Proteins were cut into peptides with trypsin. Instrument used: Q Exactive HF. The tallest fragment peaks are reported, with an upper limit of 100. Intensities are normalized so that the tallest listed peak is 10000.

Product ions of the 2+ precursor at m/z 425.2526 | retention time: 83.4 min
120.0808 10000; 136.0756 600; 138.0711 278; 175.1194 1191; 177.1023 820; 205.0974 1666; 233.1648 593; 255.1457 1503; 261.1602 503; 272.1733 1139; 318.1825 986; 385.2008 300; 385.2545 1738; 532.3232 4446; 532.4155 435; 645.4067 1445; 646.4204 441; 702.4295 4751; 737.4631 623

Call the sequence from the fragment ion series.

A precursor at m/z 425.2526 with charge 2+ means a neutral mass of 848.491 Da.

The y ladder begins at 19.018 (water plus a proton) and is read from the C-terminus:
y1 175.1194: +156.1016 = R
y2 272.1733: +97.0539 = P
y3 385.2545: +113.0812 = L/I
y4 532.3232: +147.0687 = F
y5 645.4067: +113.0835 = L/I
y6 702.4295: +57.0228 = G
Last y ion to whole peptide (MH+): 147.07 = F

The b-ion series, read from the N-terminus, with a start of 1.007 (one proton):
b2 205.0974: +204.0901 = maybe F + G; order not shown
b3 318.1825: +113.0851 = L/I

It matches FGLFLPR, which is 848.491 Da by calculation. The ladders do not distinguish L from I.

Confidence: confident, 98%
Marked peaks: imm(F) at 120.0808; y1 at 175.1194; a2 at 177.1023; b2 at 205.0974; internal LF-CO at 233.1648; y2-NH3 at 255.1457; internal LF at 261.1602; y2 at 272.1733; b3 at 318.1825; y3 at 385.2545; y4 at 532.3232; y5 at 645.4067; y6 at 702.4295